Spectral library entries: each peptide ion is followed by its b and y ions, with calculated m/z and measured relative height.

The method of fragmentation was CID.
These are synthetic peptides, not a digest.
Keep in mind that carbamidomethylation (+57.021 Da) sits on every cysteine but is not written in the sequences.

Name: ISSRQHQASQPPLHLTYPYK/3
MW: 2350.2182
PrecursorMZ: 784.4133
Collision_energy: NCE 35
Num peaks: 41
310.176 7 y2
355.191 4 b6^2
407.229 13 y3
419.220 20 b7^2
444.257 7 b4
454.738 15 b8^2
461.245 4 y7^2
498.254 17 b9^2
562.284 41 b10^2
566.313 7 y9^2
570.292 11 y4
572.315 9 b5
610.810 7 b11^2
614.840 100 y10^2
659.337 7 b12^2
671.340 26 y5
678.869 13 y11^2
709.374 22 b6
715.879 11 b13^2
722.385 9 y12^2
757.904 24 y13^2
821.933 4 y14^2
837.433 9 b7
840.950 4 b15^2
890.462 4 y15^2
891.474 11 b16^2
908.470 9 b8
921.483 11 y7
954.492 4 y16^2
973.006 24 b17^2
995.502 9 b9
1021.532 4 b18^2
1032.542 2 y17^2
1034.567 4 y8
1076.058 11 y18^2
1103.064 35 b19^2
1119.574 9 y19^2
1123.560 54 b10
1131.620 20 y9
1228.672 61 y10
1443.763 4 y12

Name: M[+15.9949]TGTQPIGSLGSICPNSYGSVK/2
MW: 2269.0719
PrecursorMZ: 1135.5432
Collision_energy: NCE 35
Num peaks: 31
390.235 5 y4
407.159 3 b4
535.218 14 b5
553.298 4 y5
640.330 9 y6
745.355 13 b7
754.373 3 y7
802.376 5 b8
851.426 67 y8
868.438 15 y17^2
889.408 6 b9
932.467 6 y18^2
1002.492 18 b10
1011.456 100 y9
1059.514 7 b11
1062.026 4 y21^2
1124.541 8 y10
1146.546 2 b12
1211.573 14 y11
1259.630 15 b13
1268.594 47 y12
1381.678 14 y13
1419.661 12 b14
1468.710 9 y14
1525.732 38 y15
1630.756 2 b16
1638.816 3 y16
1717.788 2 b17
1735.868 34 y17
1863.927 5 y18
1880.852 2 b18

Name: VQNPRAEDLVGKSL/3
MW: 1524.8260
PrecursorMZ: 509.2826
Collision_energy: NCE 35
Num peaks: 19
219.134 2 y2
228.134 18 b2
252.163 1 y5^2
342.177 5 b3
398.209 2 b7^2
404.250 17 y4
455.723 4 b8^2
466.258 4 y9^2
503.319 52 y5
544.309 1 y10^2
561.799 6 b10^2
592.835 41 y11^2
616.403 4 y6
649.857 100 y12^2
654.357 6 b12^2
697.873 3 b13^2
713.886 8 y13^2
731.430 2 y7
1023.522 2 b9

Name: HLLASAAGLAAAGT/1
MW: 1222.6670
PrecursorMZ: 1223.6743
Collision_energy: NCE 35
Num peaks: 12
435.271 1 b4
593.341 3 b6
664.378 9 b7
721.399 8 b8
834.483 34 b9
860.447 2 y11
905.520 48 b10
973.531 1 y12
976.557 60 b11
1047.595 100 b12
1086.615 4 y13
1104.616 44 b13

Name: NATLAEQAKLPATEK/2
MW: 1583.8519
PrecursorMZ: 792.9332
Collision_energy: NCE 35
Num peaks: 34
276.155 4 y2
287.135 3 b3
377.203 10 y3
400.219 4 b4
448.240 3 y4
471.256 5 b5
493.287 3 y9^2
520.790 1 b10^2
545.293 100 y5
557.809 3 y10^2
569.317 1 b11^2
593.327 5 y11^2
600.299 7 b6
649.869 14 y12^2
655.359 7 b13^2
658.377 53 y6
700.393 34 y13^2
719.880 7 b14^2
728.357 8 b7
735.912 7 y14^2
786.472 23 y7
799.394 15 b8
857.509 27 y8
927.489 16 b9
985.568 21 y9
1040.573 95 b10
1114.610 27 y10
1137.626 4 b11
1185.647 41 y11
1208.663 10 b12
1298.731 10 y12
1309.711 8 b13
1399.779 3 y13
1438.754 12 b14

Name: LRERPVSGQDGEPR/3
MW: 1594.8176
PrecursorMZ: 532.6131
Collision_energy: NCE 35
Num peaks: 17
175.119 5 y1
272.172 57 y2
278.172 1 b4^2
399.235 1 b3
448.259 1 b8^2
458.236 13 y4
512.288 2 b9^2
521.252 6 y10^2
555.336 1 b4
569.802 32 b10^2
573.263 2 y5
598.313 8 b11^2
599.302 2 y11^2
662.834 100 b12^2
663.823 99 y12^2
711.360 2 b13^2
845.375 1 y8